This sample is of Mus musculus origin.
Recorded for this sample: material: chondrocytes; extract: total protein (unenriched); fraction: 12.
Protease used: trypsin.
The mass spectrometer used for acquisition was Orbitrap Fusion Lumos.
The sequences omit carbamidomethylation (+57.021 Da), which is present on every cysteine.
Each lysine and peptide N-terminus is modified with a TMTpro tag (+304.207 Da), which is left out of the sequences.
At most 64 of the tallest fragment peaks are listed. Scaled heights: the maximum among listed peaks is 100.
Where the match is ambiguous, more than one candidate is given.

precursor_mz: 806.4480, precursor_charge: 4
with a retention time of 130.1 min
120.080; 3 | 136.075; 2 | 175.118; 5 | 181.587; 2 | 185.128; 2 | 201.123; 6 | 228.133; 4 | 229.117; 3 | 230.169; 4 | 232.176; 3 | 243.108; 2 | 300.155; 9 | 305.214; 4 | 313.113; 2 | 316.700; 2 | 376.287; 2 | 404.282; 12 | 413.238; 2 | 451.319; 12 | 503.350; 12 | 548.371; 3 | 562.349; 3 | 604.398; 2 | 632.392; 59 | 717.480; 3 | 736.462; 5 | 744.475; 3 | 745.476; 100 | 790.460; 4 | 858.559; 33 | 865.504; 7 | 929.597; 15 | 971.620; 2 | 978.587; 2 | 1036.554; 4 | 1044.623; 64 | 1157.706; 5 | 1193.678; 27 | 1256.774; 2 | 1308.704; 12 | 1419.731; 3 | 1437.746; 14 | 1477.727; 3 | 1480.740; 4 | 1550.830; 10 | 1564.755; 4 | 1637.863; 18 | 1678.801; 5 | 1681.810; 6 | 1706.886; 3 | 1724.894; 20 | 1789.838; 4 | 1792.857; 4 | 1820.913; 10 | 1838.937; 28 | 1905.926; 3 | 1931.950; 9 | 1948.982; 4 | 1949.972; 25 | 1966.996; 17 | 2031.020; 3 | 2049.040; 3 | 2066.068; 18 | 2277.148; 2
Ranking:
1. VVELLADIVQNSSLEDSQIEKER (99%)
Mods: only the fixed ones | Molecular formula: C127[13C]14H238N32[15N]4O48 | Share of listed intensity explained: 87% | Cleavages seen: 20 of 22 | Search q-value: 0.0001 | Protein: Cytochrome b-c1 complex subunit 1, mitochondrial (Uqcrc1, Q9CZ13) | Position in protein: 143-165 | Measured neutral mass: 3221.763 Da
Fragment annotation: y1 (175.118), int. LA (185.128), int. SL (201.123), int. VQ (228.133), int. VE (229.117), int. QN (243.108), int. LAD (300.155), cleaved tag (305.214), a1 (376.287), b1 (404.282), int. LLAD (413.238), b2 (503.350), int. EK (562.349), a3 (604.398), b3 (632.392), a4 (717.480), y3 (736.462), b4 (745.476), b5 (858.559), y4 (865.504), b6 (929.597), y5 (978.587), b7 (1044.623), b8 (1157.706), y7 (1193.678), b9 (1256.774), y8 (1308.704), y9-H2O (1419.731), y9 (1437.746), y10 (1550.830), y11 (1637.863), y12-H2O (1706.886), y12 (1724.894), y13-H2O (1820.913), y13 (1838.937), y14-H2O (1948.982), y14-NH3 (1949.972), y14 (1966.996), y15-NH3 (2049.040), y15 (2066.068), y17-NH3 (2277.148)